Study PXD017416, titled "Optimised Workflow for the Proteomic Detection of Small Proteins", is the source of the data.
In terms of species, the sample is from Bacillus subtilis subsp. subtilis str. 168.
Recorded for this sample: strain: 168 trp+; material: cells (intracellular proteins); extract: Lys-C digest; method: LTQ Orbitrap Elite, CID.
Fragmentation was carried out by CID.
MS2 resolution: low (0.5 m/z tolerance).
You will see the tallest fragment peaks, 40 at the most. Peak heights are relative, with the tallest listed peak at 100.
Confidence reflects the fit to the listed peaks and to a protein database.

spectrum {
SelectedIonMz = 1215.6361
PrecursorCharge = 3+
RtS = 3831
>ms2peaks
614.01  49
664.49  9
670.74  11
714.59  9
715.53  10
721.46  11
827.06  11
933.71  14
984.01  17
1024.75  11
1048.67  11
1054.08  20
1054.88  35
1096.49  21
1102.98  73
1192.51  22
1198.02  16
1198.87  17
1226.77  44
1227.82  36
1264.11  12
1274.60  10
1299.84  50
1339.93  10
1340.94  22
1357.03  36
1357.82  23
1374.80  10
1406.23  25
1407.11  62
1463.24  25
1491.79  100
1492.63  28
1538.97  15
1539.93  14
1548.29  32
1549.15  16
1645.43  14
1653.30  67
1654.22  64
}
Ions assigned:
  1653.30 y30²⁺
  614.01 y11²⁺
  1226.77 y11
  1357.03 y24²⁺
  1227.82 y11+i
  1054.88 b19²⁺
  1406.23 y25²⁺
  1054.08 y19²⁺
  1538.97 b14
  1539.93 b14+i
  933.71 b9
  1264.11 b12
  1048.67 b10
  721.46 b7
  670.74 y12²⁺
  827.06 y15²⁺ or y22-H2O³⁺
  1339.93 y12
  664.49 b6
Possible peptides:
1. LNIPIIGIVDTNC(+57.02)DPDEIDVVIPANDD(+57.02)AIRAVK: 0.15
2. LNIPIIGIVDTNC(+57.02)DPDEIDVVIPAND(+57.02)DAIRAVK: 0.15
The peaks do not settle the modification site.